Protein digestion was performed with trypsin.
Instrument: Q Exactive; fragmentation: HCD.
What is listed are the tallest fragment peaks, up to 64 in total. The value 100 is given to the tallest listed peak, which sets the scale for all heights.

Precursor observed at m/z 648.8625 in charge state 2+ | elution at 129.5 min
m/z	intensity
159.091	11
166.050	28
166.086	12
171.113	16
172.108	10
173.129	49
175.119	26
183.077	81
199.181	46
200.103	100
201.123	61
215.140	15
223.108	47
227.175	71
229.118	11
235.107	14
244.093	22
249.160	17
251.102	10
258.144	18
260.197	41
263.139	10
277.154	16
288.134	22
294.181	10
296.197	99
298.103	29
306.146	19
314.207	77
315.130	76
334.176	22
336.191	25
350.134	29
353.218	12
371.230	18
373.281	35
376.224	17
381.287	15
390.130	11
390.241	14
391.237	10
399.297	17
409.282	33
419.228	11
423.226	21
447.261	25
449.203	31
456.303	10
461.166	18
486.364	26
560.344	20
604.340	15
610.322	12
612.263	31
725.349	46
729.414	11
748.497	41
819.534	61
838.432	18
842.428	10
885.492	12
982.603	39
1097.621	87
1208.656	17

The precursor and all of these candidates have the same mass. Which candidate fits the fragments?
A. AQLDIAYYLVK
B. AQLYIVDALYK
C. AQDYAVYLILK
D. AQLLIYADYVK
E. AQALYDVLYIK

Select C (AQDYAVYLILK).

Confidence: 0.99
Peak assignments: 172.108: a2, 183.077: b2-NH3, 200.103: b2, 260.197: y2, 298.103: b3-NH3, 315.130: b3, 334.176: internal YAV, 350.134: internal DYA, 373.281: y3, 376.224: internal VYL, 390.241: internal YLI, 447.261: internal AVYL, 449.203: internal DYAV, 461.166: b4-NH3, 486.364: y4, 604.340: y10-H2O++, 748.497: y6, 819.534: y7, 982.603: y8, 1097.621: y9, 1208.656: y10-NH3